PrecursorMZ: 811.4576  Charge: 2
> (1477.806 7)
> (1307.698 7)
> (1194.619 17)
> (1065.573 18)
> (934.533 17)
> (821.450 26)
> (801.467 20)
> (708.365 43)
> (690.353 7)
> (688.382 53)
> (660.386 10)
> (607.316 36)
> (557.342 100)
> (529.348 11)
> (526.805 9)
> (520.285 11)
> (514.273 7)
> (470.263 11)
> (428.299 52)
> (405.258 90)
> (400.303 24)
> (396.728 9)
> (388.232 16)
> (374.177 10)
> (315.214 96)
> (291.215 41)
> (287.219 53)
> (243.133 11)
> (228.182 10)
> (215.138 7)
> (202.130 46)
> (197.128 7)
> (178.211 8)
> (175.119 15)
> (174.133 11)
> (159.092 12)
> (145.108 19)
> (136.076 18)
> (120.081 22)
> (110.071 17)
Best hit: (+144.10)-GIIEMLLTSDNK(+144.10), very high, 99%
Mods: an iTRAQ 4-plex tag on the N-terminus and an iTRAQ 4-plex tag on K12 | Formula: C65[13C]6H124N16[15N]2O22S | Mass error: +0.4 ppm | Intensity explained: 85% | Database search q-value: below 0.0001 | Protein's organism: Mus musculus | Precursor neutral mass: 1620.901 Da | Residues whose order the peaks leave open: none
Fragment matches: 145.108 is whole tag; 197.128 is int(LT-H2O); 202.130 is b1; 215.138 is int(LT); 243.133 is int(IE); 287.219 is a2; 291.215 is y1; 315.214 is b2; 374.177 is int(IEM); 388.232 is y2-NH3; 400.303 is a3; 405.258 is y2; 428.299 is b3; 520.285 is y3; 529.348 is a4; 557.342 is b4; 607.316 is y4; 660.386 is a5; 688.382 is b5; 690.353 is y5-H2O; 708.365 is y5; 801.467 is b6; 821.450 is y6; 934.533 is y7; 1065.573 is y8; 1194.619 is y9; 1307.698 is y10

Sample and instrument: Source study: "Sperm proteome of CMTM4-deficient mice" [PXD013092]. Taxonomy: Mus musculus. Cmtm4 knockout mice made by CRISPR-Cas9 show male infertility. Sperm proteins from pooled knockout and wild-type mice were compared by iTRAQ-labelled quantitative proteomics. Recorded for this sample: material: sperm; itraq mix: Cmtm4 knockout and wild type. For digestion, trypsin was used. Which instrument? Q Exactive.